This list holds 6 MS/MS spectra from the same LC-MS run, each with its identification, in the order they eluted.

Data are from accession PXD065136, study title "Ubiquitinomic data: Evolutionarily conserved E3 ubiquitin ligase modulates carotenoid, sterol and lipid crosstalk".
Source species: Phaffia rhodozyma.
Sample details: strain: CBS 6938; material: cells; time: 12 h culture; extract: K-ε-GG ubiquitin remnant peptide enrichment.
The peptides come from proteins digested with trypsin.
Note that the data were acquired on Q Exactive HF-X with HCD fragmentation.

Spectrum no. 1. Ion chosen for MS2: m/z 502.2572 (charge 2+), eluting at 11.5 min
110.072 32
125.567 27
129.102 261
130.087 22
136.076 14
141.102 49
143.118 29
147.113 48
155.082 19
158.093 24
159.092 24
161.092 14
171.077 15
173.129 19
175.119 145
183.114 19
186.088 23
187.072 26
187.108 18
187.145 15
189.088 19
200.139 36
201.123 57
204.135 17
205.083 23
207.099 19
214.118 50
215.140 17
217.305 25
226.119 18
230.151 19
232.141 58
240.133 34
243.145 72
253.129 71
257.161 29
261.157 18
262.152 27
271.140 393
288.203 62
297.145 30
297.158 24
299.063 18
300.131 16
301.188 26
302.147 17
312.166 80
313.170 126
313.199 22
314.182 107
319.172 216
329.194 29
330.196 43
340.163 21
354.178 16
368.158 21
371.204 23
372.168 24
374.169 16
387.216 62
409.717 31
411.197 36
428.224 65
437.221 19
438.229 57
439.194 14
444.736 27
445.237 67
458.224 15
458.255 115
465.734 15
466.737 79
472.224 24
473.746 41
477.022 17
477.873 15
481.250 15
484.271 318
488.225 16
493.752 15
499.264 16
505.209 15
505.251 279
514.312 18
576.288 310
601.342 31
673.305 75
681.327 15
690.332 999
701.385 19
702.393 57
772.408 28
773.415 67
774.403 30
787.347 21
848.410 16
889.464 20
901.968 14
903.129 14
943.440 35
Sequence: AK(gg)NAWSGR
P(correct): 99%
Elemental formula: C42H66N16O13
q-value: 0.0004
Species: Phaffia rhodozyma
Residues whose order the peaks leave open: none
Explained peaks: 175.119 y1, 232.141 y2, 319.172 y3, 505.251 y4, 253.129 y4^2, 576.288 y5, 690.332 y6, 466.737 y7^2, 314.182 b2, 428.224 b3, 499.264 b4, 158.093 y1-NH3, 302.147 y3-NH3, 488.225 y4-NH3, 673.305 y6-NH3, 458.224 y7-NH3^2, 297.158 b2-NH3, 411.197 b3-NH3, 481.250 b4-H2O, 186.088 internal NA, 372.168 internal NAW, 159.092 imm(W)

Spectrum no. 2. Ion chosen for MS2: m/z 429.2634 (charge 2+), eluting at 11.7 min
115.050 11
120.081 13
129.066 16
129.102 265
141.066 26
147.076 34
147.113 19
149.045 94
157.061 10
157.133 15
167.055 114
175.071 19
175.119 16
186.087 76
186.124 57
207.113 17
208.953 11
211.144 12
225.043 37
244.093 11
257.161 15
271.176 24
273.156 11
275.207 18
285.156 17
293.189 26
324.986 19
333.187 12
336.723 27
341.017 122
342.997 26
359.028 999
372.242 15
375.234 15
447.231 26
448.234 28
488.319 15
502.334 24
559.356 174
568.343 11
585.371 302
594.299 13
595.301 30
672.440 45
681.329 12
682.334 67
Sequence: GGALGGGIKK
P(correct): 90%
Elemental formula: C37H68N12O11
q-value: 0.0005
Species: Phaffia rhodozyma
Residues whose order the peaks leave open: G6-I8
Explained peaks: 147.113 y1, 275.207 y2, 502.334 y5, 559.356 y6, 672.440 y7, 336.723 y7^2, 372.242 y8^2, 115.050 b2, 186.087 b3, 129.102 y1-H2O
Probably mixed in: SSSFNTGR/2 at m/z 428.20, with 175.071 b2, 175.119 y1, 333.187 y3, 447.231 y4, 594.299 y5, 681.329 y6

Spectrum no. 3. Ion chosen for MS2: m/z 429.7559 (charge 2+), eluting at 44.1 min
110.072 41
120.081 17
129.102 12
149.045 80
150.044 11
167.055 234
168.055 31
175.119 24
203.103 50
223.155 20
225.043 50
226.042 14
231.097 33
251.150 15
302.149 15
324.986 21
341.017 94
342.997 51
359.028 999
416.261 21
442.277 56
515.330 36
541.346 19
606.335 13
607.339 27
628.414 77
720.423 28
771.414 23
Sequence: TELVQLR
P(correct): 90%
Elemental formula: C37H67N11O12
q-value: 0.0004
Species: Phaffia rhodozyma
Residues whose order the peaks leave open: T1-E2, Q5-L6
Explained peaks: 175.119 y1, 416.261 y3, 515.330 y4, 628.414 y5, 231.097 b2, 203.103 a2

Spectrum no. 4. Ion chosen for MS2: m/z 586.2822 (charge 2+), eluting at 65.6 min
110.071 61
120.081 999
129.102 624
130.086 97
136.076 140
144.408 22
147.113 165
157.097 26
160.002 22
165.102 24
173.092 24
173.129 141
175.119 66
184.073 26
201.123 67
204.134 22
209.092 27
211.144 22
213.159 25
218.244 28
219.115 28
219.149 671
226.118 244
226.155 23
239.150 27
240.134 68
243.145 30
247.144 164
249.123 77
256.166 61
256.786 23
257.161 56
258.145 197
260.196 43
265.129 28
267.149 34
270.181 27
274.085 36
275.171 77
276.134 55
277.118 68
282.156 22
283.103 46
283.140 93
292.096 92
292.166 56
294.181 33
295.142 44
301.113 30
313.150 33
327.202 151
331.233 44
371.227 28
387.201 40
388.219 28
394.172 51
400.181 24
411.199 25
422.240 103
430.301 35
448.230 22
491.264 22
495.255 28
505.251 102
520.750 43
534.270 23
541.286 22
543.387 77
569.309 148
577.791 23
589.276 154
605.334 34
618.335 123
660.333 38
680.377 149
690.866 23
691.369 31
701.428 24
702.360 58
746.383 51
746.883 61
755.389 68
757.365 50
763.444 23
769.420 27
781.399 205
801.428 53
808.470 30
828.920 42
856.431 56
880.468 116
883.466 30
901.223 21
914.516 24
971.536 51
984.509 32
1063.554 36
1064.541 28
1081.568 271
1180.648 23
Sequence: GSM(ox)VYLGSWR
P(correct): 90%
Elemental formula: C52H78N14O15S
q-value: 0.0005
Species: Phaffia rhodozyma
Residues whose order the peaks leave open: G1-M3, S8-W9
Explained peaks: 175.119 y1, 448.230 y3, 505.251 y4, 618.335 y5, 781.399 y6, 880.468 y7, 292.096 b3, 274.085 b3-H2O, 660.333 b7-CH4SO, 136.076 imm(Y)

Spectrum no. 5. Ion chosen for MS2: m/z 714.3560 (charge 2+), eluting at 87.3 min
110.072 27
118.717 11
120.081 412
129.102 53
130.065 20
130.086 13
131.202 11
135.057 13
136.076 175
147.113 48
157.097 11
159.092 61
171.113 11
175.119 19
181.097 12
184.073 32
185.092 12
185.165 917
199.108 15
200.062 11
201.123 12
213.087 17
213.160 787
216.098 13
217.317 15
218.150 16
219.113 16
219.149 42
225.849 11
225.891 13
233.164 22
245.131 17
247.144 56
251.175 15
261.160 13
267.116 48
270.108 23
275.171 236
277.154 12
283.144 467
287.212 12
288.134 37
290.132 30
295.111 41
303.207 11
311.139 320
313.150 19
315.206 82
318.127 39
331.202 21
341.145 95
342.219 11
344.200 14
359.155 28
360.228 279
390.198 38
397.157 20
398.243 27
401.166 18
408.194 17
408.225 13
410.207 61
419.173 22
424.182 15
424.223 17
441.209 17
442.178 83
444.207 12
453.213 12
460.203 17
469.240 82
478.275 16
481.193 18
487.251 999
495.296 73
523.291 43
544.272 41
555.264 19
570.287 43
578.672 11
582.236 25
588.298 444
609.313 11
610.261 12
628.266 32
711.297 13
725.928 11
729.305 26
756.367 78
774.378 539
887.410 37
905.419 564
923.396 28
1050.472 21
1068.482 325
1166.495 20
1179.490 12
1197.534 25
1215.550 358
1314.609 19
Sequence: LVFYMWTPDGAK
P(correct): 99%
Elemental formula: C69H98N14O17S
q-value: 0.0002
Species: Phaffia rhodozyma
Residues whose order the peaks leave open: none
Explained peaks: 147.113 y1, 218.150 y2, 275.171 y3, 390.198 y4, 487.251 y5, 588.298 y6, 774.378 y7, 905.419 y8, 453.213 y8^2, 1068.482 y9, 1215.550 y10, 1314.609 y11, 213.160 b2, 360.228 b3, 523.291 b4, 129.102 y1-H2O, 130.086 y1-NH3, 201.123 y2-NH3, 469.240 y5-H2O, 570.287 y6-H2O, 756.367 y7-H2O, 887.410 y8-H2O, 444.207 y8-H2O^2, 1050.472 y9-H2O, 1197.534 y10-H2O, 342.219 b3-H2O, 185.165 a2, 495.296 a4, 171.113 internal TP-CO, 181.097 internal TP-H2O, 185.092 internal PD-CO, 199.108 internal TP, 213.087 internal PD, 219.149 internal VF-CO, 247.144 internal VF, 267.116 internal YM-CO, 270.108 internal PDG, 283.144 internal FY-CO, 288.134 internal WT, 290.132 internal MW-CO, 295.111 internal YM, 311.139 internal FY, 318.127 internal MW, 341.145 internal PDGA, 401.166 internal MWT-H2O, 410.207 internal VFY, 419.173 internal MWT, 442.178 internal FYM, 481.193 internal YMW, 582.236 internal YMWT, 120.081 imm(F), 136.076 imm(Y), 159.092 imm(W)

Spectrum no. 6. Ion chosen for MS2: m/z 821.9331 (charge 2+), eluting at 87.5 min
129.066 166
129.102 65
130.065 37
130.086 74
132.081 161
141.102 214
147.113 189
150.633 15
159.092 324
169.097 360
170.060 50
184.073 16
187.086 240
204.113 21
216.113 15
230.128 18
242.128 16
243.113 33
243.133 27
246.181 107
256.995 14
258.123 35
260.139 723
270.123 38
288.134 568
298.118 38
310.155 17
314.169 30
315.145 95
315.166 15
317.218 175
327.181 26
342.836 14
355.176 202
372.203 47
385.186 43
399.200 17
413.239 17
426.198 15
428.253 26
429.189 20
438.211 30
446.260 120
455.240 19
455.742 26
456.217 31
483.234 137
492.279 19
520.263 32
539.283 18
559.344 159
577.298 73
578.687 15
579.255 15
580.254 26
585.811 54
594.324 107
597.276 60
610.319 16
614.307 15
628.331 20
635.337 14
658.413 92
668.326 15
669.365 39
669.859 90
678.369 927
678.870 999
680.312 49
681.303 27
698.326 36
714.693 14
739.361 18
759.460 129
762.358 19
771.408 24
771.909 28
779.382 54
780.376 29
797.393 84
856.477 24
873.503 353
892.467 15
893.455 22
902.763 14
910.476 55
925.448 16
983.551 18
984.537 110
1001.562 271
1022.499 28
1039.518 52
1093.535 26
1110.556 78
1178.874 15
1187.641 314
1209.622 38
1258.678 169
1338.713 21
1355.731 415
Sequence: TWPAWQNTVLEAVK
P(correct): 99%
Elemental formula: C77H115N19O21
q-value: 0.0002
Species: Phaffia rhodozyma
Residues whose order the peaks leave open: none
Explained peaks: 147.113 y1, 246.181 y2, 317.218 y3, 446.260 y4, 559.344 y5, 658.413 y6, 759.460 y7, 873.503 y8, 1001.562 y9, 1187.641 y10, 594.324 y10^2, 1258.678 y11, 1355.731 y12, 678.369 y12^2, 771.408 y13^2, 288.134 b2, 385.186 b3, 129.102 y1-H2O, 130.086 y1-NH3, 428.253 y4-H2O, 856.477 y8-NH3, 983.551 y9-H2O, 984.537 y9-NH3, 492.279 y9-H2O^2, 585.811 y10-NH3^2, 1338.713 y12-NH3, 669.365 y12-H2O^2, 669.859 y12-NH3^2, 270.123 b2-H2O, 438.211 b4-H2O, 260.139 a2, 141.102 internal PA-CO, 169.097 internal PA, 230.128 internal AW-CO, 243.133 internal LE, 258.123 internal AW, 314.169 internal LEA, 315.145 internal WQ, 315.166 internal NTV, 355.176 internal WPA, 413.239 internal VLEA, 429.189 internal WQN, 483.234 internal PAWQ, 597.276 internal PAWQN, 698.326 internal PAWQNT, 159.092 imm(W), 678.870 y12^2 M+1, 771.909 y13^2 M+1